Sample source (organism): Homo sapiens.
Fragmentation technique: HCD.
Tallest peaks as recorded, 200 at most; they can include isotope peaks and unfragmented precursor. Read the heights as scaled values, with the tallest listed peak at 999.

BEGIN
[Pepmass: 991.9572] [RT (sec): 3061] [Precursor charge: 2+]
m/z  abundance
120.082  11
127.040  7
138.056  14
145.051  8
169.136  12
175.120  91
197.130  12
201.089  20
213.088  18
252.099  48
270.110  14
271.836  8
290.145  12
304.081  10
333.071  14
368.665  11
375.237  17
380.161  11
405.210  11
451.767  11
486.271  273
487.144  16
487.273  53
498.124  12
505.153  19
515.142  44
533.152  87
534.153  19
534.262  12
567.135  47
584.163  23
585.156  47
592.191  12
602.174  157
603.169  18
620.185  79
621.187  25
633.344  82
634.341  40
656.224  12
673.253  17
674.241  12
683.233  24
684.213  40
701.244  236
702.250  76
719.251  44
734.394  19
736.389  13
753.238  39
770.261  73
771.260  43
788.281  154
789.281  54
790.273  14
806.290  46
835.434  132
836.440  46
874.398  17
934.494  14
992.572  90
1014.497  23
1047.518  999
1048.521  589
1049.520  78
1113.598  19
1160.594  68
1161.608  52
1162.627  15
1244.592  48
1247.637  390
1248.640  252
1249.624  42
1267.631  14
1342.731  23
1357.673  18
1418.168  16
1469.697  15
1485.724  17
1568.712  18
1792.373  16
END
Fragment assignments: 175.12 y1, 290.15 y2, 486.27 y4, 633.34 y5, 734.39 y6, 835.43 y7, 1047.52 y9, 1160.59 y10, 1247.64 y11, 533.15 b4-NH3, 620.19 b5-NH3, 719.25 b6-NH3, 806.29 b7-NH3, 169.14 internal PV-CO, 197.13 internal PV, 213.09 internal PD, 120.08 immonium F, 487.27 y4 isotope, 534.15 b4-NH3 isotope, 621.19 b5-NH3 isotope, 634.34 y5 isotope, 836.44 y7 isotope, 1048.52 y9 isotope, 1049.52 y9 2nd isotope, 1161.61 y10 isotope, 1248.64 y11 isotope
Interpretation: TC(+57.02)QC(+57.02)SVSLPDTTFPVDR (99%)
Formula: C82H131N23O30S2
Bonds covered: 9 of 16
Organism: Homo sapiens
Measured neutral mass: 1981.900 Da